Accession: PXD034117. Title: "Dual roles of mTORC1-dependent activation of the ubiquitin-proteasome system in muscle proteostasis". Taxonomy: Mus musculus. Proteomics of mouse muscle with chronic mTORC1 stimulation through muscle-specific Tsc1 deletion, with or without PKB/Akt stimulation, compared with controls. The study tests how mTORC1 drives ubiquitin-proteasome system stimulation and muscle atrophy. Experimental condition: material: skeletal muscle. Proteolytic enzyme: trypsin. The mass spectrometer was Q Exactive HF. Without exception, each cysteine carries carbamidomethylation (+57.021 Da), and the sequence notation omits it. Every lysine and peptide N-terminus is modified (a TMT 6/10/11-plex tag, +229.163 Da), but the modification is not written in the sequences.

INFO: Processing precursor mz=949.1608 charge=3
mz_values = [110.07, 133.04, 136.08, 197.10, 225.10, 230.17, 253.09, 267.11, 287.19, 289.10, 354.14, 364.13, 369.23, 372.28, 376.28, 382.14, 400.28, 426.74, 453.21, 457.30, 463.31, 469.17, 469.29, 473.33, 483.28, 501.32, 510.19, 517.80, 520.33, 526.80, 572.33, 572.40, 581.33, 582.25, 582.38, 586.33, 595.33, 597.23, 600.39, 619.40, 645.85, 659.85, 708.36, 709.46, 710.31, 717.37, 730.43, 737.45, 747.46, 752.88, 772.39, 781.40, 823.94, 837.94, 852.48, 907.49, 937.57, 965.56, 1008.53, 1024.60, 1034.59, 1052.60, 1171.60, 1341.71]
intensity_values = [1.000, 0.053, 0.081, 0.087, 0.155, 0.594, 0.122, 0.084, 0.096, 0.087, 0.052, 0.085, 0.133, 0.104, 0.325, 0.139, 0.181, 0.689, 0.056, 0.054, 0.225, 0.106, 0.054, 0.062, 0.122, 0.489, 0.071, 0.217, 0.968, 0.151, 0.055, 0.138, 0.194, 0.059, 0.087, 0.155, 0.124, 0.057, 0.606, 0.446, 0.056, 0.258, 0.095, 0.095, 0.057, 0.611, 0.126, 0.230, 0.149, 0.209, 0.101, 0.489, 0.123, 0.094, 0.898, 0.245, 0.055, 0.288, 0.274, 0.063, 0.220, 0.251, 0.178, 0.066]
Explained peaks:
376.28	y1
463.31	y2
520.33	y3
619.40	y4
747.46	y5
907.49	y6
1008.53	y7
1171.60	y8
1341.71	y10
287.19	b1
400.28	b2
501.32	b3
600.39	b4
737.45	b5
369.23	b5++
852.48	b6
426.74	b6++
965.56	b7
483.28	b7++
1052.60	b8
526.80	b8++
595.33	b9++
659.85	b10++
717.37	b11++
752.88	b12++
781.40	b13++
837.94	b14++
730.43	y5-NH3
582.38	b4-H2O
1034.59	b8-H2O
517.80	b8-H2O++
586.33	b9-H2O++
708.36	b11-H2O++
772.39	b13-H2O++
372.28	a2
473.33	a3
572.40	a4
709.46	a5
937.57	a7
1024.60	a8
197.10	internal-SH-CO
225.10	internal-SH
253.09	internal-HD
267.11	internal-HE
289.10	internal-CQ
354.14	internal-SHE
364.13	internal-HED-H2O
382.14	internal-HED
453.21	internal-TVHD
469.17	internal-SHED
110.07	immonium H
133.04	immonium C(cam)
136.08	immonium Y
230.17	cleaved tag
Best candidate: GLTVHDLSHEDAGLYTCQVGSK (99%)
Modified residues: only the fixed ones; Elemental formula: C117[13C]8H199N31[15N]2O40S; Mass error: +4.3 ppm; Matched intensity: 94%; Protein: Obscurin (Obscn, A2AAJ9); Protein's organism: Mus musculus; Observed mass: 2844.461 Da; Stretches of unproven order: none